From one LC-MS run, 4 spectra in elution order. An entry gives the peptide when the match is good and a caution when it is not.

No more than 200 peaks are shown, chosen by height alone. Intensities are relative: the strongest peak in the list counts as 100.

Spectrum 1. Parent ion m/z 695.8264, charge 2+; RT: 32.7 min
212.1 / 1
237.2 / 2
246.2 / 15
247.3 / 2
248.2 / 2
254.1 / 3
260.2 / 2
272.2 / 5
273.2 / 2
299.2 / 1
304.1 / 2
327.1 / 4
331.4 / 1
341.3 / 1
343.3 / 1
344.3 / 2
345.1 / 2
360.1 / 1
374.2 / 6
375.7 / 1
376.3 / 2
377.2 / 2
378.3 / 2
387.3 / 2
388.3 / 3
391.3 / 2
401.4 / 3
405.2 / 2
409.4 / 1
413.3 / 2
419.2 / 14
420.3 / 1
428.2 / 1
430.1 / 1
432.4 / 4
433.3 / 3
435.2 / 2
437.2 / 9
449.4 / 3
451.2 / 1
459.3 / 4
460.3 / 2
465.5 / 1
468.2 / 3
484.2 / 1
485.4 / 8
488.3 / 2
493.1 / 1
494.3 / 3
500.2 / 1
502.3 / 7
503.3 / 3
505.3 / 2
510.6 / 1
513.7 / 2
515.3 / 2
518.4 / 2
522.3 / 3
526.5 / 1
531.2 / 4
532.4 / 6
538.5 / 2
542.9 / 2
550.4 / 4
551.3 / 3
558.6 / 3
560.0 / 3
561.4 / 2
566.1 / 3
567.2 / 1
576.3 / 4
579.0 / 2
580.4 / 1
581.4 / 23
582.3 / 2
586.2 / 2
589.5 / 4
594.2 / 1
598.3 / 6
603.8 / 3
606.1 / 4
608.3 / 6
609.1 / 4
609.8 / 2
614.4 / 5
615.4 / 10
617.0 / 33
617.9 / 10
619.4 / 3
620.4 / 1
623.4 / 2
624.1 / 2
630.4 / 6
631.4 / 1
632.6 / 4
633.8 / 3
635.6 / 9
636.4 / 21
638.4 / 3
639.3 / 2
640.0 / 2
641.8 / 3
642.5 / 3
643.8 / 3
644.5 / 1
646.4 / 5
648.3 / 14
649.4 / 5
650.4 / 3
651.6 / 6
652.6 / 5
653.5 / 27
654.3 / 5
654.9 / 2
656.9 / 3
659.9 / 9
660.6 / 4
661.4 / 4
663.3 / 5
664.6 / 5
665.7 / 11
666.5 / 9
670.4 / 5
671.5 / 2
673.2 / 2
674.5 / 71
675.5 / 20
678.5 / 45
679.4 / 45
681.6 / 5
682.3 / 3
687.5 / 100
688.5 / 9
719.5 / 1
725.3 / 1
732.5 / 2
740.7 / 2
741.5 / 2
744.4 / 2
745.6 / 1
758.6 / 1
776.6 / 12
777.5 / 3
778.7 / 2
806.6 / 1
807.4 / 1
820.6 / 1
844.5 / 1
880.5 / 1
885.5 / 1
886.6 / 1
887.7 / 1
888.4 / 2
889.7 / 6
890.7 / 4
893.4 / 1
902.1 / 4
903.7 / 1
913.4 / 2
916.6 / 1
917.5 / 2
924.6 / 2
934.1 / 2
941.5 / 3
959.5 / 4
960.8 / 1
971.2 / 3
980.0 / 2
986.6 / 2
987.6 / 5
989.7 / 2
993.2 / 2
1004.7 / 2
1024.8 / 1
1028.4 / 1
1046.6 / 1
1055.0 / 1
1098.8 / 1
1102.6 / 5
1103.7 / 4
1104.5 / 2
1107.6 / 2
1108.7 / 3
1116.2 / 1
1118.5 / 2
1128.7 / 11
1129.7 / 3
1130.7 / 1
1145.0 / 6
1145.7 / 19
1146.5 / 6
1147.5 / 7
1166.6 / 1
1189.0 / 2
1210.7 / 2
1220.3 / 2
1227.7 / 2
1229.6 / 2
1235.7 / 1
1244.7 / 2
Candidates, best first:
1) (carb)-DNNDIKSEADVK (65%)
Fragment matches: 617.0 y_11++ | 1145.7 b_10 | 246.2 y_2 | 648.3 y_6 | 776.6 y_7 | 1128.7 b_10-NH3 | 615.4 b_5 | 485.4 b_4-NH3 | 502.3 b_4 | 889.7 y_8 | 1146.5 b_10 13C | 630.4 y_6-H2O | 598.3 b_5-NH3 | 649.4 y_6 13C | 432.4 y_4 | 959.5 b_8 | 890.7 y_8 13C | 1129.7 b_10-NH3 13C | 777.5 y_7 13C | 941.5 b_8-H2O | 503.3 b_4 13C | 561.4 y_5 | 1244.7 b_11 | 1004.7 y_9 | 631.4 y_6-H2O 13C

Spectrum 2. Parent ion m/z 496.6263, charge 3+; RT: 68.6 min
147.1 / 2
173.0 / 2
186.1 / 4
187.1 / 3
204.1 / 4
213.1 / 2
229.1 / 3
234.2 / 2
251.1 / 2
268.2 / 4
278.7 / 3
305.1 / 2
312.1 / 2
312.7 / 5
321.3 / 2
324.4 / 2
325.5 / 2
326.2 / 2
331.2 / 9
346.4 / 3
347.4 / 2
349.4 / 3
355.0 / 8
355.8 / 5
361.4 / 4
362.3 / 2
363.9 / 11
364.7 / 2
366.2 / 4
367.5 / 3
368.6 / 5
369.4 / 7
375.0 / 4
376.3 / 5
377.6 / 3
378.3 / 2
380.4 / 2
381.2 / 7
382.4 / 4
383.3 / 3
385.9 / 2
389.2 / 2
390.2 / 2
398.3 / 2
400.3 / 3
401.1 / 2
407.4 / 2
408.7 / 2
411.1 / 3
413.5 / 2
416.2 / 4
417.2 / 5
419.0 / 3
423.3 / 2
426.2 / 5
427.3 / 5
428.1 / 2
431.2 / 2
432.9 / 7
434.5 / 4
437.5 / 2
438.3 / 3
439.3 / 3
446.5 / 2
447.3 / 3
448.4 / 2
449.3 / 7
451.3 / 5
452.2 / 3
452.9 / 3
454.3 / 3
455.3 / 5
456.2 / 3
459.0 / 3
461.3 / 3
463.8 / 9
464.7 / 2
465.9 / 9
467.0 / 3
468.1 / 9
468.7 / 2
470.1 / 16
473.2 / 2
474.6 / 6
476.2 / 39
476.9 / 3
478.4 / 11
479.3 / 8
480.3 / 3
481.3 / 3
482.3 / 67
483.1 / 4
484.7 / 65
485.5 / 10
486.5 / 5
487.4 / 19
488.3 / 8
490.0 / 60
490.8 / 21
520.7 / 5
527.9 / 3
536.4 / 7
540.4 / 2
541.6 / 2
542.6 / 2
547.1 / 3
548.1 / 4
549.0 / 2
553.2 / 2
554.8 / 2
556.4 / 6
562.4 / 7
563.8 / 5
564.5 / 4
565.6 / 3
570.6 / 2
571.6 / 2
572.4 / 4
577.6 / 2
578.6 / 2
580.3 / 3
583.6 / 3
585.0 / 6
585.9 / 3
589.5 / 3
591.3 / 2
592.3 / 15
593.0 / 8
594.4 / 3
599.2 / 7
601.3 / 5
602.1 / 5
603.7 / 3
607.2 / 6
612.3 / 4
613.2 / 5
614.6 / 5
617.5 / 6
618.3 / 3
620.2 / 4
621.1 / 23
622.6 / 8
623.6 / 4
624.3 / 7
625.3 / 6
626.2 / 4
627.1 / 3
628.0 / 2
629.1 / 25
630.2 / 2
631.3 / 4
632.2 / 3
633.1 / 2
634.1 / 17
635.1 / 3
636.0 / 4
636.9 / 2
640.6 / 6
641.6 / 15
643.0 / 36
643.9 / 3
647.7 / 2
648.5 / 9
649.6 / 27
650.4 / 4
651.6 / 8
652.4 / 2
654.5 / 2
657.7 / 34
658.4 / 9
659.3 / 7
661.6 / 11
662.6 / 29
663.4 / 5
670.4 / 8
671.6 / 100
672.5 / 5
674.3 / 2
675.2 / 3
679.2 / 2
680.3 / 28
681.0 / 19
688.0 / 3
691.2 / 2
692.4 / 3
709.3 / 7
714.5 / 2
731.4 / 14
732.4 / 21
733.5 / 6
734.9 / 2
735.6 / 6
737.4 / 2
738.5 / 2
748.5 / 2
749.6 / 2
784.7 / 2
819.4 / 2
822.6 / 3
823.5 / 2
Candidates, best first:
1) (carb)-LSRRLGISLSGTGK (70%)
Fragment matches: 671.6 b_13++ | 643.0 b_12++ | 662.6 b_13-H2O++ | 592.3 b_11++ | 363.9 b_6++ or y_11+++ | 463.8 b_8++ | 204.1 y_2 | 400.3 b_3

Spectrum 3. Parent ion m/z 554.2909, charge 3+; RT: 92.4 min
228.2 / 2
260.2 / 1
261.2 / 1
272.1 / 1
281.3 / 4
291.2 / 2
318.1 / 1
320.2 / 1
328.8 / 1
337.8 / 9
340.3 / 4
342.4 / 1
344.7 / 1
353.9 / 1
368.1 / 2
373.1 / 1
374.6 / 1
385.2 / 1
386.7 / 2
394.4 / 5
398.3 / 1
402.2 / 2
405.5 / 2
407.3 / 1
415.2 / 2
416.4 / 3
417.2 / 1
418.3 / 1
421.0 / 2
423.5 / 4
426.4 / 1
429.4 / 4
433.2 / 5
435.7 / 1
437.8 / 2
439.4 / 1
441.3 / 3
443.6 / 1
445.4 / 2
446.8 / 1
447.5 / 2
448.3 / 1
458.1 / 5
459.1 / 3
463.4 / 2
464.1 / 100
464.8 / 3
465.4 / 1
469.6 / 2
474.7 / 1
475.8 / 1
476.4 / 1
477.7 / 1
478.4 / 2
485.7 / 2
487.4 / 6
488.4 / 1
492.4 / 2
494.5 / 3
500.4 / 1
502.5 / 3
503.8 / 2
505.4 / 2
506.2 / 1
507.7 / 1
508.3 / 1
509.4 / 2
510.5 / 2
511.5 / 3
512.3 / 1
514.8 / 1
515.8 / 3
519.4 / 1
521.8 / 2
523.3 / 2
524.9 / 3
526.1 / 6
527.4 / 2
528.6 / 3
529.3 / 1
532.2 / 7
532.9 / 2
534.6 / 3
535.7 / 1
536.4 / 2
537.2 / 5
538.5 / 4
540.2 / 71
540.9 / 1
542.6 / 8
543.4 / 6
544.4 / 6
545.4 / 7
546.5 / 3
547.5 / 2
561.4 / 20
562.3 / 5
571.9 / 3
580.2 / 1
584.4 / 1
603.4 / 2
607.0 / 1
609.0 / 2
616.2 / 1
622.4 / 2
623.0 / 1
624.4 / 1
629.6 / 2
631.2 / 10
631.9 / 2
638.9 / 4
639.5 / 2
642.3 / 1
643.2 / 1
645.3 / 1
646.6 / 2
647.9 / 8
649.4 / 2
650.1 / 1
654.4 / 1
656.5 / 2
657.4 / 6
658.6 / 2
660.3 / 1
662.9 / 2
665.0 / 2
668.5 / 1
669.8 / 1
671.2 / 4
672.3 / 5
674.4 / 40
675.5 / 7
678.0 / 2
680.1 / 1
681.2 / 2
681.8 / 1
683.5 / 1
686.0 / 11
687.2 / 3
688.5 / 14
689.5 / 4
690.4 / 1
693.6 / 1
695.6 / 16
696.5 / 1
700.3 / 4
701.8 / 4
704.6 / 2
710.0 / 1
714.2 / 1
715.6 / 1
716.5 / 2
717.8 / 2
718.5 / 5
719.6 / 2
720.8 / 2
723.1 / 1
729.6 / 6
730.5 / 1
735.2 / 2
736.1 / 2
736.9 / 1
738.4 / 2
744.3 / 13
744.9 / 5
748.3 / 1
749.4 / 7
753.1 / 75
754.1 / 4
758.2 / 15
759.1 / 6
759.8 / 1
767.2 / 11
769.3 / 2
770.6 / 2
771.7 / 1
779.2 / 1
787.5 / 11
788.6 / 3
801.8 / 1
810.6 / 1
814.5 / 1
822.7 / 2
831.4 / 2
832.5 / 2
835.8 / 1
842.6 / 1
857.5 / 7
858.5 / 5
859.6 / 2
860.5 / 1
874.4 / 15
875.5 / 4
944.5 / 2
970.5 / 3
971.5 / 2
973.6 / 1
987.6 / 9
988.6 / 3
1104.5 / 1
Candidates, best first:
1) (carb)-IDERMWLLNRSGK (90%)
Modifications: carbamylation on the N-terminus | Elemental formula: C71H117N23O21S | Matched intensity: 43% | Source protein: 2-oxoisovalerate dehydrogenase subunit alpha (bfmBAA, P37940)
Fragment matches: 464.1 y_11+++ | 753.1 y_12++ | 674.4 y_6 | 561.4 y_5 | 695.6 y_11++ | 758.2 b_12++ | 874.4 b_6 | 688.5 b_5 | 787.5 y_7 | 686.0 b_10++ | 631.2 y_10++ | 337.8 y_6++ | 987.6 b_7 | 675.5 y_6 13C | 562.3 y_5 13C | 875.5 b_6 13C | 689.5 b_5 13C | 988.6 b_7 13C | 788.6 y_7 13C

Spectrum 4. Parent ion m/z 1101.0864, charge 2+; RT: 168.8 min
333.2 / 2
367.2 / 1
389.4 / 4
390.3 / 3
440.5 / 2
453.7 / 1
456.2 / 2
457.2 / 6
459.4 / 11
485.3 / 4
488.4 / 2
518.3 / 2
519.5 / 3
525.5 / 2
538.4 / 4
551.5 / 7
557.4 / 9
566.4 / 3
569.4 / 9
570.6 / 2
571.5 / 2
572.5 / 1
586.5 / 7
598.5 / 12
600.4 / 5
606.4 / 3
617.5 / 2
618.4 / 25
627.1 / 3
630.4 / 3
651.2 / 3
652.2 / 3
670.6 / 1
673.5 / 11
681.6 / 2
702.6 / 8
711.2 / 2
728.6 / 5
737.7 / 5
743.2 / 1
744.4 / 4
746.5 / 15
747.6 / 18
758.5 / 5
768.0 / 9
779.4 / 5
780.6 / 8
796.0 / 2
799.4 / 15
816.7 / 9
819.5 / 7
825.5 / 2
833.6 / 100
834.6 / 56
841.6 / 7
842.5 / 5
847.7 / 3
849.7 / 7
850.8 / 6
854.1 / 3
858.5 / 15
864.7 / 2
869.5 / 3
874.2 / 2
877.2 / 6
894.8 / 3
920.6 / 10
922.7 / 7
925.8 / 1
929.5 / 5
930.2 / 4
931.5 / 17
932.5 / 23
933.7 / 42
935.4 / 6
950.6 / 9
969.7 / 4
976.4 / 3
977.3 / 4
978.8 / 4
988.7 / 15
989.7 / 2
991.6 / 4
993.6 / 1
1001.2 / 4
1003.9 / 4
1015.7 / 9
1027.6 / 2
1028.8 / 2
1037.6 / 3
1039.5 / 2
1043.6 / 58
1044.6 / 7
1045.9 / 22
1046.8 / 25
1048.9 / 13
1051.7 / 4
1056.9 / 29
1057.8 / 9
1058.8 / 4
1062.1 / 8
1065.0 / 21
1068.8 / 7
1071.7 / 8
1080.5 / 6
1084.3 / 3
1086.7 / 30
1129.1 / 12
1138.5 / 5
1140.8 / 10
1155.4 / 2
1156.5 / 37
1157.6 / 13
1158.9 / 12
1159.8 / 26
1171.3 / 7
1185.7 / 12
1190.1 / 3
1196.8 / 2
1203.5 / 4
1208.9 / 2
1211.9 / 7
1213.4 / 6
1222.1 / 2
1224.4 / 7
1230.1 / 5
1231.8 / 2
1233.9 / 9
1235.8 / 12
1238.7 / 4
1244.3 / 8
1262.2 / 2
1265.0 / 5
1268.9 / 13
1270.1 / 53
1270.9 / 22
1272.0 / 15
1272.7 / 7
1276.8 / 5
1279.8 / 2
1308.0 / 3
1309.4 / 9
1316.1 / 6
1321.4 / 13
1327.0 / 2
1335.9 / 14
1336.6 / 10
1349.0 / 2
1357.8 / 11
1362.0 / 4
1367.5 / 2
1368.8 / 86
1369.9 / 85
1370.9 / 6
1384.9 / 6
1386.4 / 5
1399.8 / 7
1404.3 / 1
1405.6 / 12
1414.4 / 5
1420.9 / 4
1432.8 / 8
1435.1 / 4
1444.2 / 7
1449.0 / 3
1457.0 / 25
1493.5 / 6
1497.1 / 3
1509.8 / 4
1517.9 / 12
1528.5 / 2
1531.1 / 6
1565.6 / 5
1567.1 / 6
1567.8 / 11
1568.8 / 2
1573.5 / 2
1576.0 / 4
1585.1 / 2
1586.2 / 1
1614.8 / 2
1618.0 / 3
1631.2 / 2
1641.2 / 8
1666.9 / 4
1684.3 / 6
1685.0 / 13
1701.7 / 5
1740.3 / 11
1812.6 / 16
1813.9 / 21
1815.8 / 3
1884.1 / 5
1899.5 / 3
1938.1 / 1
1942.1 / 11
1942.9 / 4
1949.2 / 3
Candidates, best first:
1) (carb)-GIDELVEMILLVSEVEELK (90%)
Modifications: carbamylation on the N-terminus | Elemental formula: C97H165N21O34S | Matched intensity: 32% | Source protein: Translation initiation factor IF-2 (infB, P17889)
Fragment matches: 833.6 y_7 | 1368.8 b_12 | 1369.9 b_12 13C | 1043.6 b_9 | 834.6 y_7 13C | 1156.5 b_10 | 932.5 y_8 | 1045.9 y_9 | 746.5 y_6 | 799.4 b_7 | 1157.6 b_10 13C | 1158.9 y_10 | 1942.1 b_17 | 1140.8 y_10-H2O | 1044.6 b_9 13C | 1384.9 y_12-H2O | 600.4 y_5-NH3 | 1942.9 b_17 13C | 389.4 y_3 | 1027.6 y_9-H2O | 617.5 y_5

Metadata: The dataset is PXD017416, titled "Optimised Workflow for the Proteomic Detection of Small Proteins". The biological source of the sample is Bacillus subtilis subsp. subtilis str. 168. Sample conditions: strain: 168 trp+; material: cells; extract: Lys-C digest; method: LTQ Orbitrap Elite, CID. Method used for fragmentation: CID. Fragment tolerance: 0.5 m/z.